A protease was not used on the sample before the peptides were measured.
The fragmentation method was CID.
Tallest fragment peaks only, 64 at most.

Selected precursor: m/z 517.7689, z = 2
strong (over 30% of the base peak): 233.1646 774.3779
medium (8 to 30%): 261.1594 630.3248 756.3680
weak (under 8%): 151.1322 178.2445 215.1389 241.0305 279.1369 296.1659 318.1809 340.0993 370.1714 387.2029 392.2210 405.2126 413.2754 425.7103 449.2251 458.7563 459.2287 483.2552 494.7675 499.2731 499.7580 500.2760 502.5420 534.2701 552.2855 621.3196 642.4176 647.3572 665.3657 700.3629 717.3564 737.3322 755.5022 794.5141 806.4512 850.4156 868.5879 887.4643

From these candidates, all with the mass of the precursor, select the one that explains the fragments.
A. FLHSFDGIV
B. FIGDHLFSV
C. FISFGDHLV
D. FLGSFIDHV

FLGSFIDHV, option D.

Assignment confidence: 99%
What each peak is:
- a2, 233.1646
- b2, 261.1594
- b3, 318.1809
- y3, 370.1714
- b4-H2O, 387.2029
- b4, 405.2126
- b8 2+, 459.2287
- y4, 483.2552
- b5-H2O, 534.2701
- b5, 552.2855
- y5, 630.3248
- b6-H2O, 647.3572
- b6, 665.3657
- y6, 717.3564
- y7-H2O, 756.3680
- y7, 774.3779
- y8, 887.4643